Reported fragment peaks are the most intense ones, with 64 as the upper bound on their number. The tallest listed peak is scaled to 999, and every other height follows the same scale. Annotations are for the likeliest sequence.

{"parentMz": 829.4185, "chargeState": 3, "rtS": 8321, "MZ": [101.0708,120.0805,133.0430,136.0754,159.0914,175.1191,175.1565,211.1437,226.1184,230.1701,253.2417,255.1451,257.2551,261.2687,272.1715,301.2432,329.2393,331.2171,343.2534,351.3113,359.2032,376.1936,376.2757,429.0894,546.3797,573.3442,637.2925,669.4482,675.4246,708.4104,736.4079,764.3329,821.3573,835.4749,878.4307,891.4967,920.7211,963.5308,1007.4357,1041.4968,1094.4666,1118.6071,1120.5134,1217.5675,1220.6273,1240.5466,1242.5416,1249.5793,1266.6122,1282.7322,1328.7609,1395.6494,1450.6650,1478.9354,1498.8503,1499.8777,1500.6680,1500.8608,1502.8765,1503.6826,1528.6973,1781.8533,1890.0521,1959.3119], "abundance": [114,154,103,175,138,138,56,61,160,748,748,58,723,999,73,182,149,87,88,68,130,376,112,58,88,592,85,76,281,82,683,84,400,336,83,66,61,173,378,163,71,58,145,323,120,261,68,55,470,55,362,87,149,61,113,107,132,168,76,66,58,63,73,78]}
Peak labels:
230.1701,cleaved tag
736.4079,b4
573.3442,b3
1266.6122,y10
835.4749,b5
136.0754,Y immonium
963.5308,b6
1041.4968,y8
175.1191,y1
359.2032,y3
1220.6273,b8
101.0708,Q immonium
1395.6494,y11
331.2171,b1
637.2925,y5
878.4307,y7
708.4104,a4
272.1715,y2
255.1451,y2-17
1249.5793,y10-17
ID: [TMT6plex]-TIEYVQQEPQYLQYDSPR - 0.99
Modifications: a TMT 6/10/11-plex tag on the N-terminus
Elemental formula: C109[13C]4H169N26[15N]O36
Calculated mass: 2485.2328 Da
Mass error: +0.3 ppm
Backbone bonds with an ion: 13 of 17
Neutral mass: 2485.234 Da
Order taken from the database: I2-E3, P9-Q10, L12-Q13, Y14-D15

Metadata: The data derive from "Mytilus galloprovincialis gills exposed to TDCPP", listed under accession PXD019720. Species sampled: Mytilus galloprovincialis. Experimental condition: run type: fraction series; material: gills; mixed conditions: control, solvent control (acetone) and TDCPP 10 µg/L at 7 and 28 days; extract: high pH reversed-phase peptide fraction; fraction: fraction 5. Proteins were digested with trypsin. Instrument: LTQ Orbitrap Elite.